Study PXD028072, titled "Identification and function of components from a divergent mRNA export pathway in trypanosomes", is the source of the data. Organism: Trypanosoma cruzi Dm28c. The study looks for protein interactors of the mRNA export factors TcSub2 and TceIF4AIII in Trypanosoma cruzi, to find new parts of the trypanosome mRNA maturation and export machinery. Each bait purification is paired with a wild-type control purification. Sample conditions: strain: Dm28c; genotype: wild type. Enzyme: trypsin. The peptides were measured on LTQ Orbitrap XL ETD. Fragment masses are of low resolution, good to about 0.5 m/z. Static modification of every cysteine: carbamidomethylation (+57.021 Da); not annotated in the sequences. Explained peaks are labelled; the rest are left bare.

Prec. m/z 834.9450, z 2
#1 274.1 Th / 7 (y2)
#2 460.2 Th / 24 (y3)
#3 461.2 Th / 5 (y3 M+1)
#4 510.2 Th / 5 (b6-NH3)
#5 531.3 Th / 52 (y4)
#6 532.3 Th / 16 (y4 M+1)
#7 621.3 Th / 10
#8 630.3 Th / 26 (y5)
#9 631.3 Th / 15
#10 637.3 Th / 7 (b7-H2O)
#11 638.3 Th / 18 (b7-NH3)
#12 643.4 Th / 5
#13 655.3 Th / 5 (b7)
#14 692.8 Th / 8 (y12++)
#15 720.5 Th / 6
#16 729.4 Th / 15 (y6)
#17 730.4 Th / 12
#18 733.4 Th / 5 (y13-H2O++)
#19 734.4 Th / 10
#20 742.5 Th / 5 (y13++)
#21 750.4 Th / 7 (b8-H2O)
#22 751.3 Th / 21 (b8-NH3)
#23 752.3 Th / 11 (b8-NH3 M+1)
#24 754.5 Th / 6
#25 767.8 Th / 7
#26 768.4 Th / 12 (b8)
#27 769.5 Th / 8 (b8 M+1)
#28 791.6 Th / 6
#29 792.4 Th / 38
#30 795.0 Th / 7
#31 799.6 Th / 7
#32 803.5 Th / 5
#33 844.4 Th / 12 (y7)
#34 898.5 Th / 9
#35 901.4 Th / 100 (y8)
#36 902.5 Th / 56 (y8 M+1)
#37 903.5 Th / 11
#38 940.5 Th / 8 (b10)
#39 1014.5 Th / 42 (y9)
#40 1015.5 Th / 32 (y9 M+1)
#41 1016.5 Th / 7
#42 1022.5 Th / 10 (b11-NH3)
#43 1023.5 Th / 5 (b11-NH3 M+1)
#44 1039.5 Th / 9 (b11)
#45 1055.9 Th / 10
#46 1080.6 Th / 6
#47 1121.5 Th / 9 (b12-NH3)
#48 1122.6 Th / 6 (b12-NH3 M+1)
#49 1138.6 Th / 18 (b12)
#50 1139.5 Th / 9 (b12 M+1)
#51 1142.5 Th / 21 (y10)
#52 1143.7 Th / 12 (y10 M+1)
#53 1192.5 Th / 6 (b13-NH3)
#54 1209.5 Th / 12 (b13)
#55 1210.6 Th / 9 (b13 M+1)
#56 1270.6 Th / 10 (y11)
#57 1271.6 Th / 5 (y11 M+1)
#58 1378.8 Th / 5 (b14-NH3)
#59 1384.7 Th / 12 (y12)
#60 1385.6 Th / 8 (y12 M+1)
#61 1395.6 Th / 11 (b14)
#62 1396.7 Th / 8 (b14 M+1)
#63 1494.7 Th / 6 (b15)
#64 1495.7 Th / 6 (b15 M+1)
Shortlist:
1. GGAVNQQIGDVVAWVR | 0.99
PTMs: none; Elemental formula: C73H117N23O22; Monoisotopic mass: 1667.8744 Da; Share of listed intensity explained: 80%; Neutral mass: 1667.875 Da; Order taken from the database: G1-A3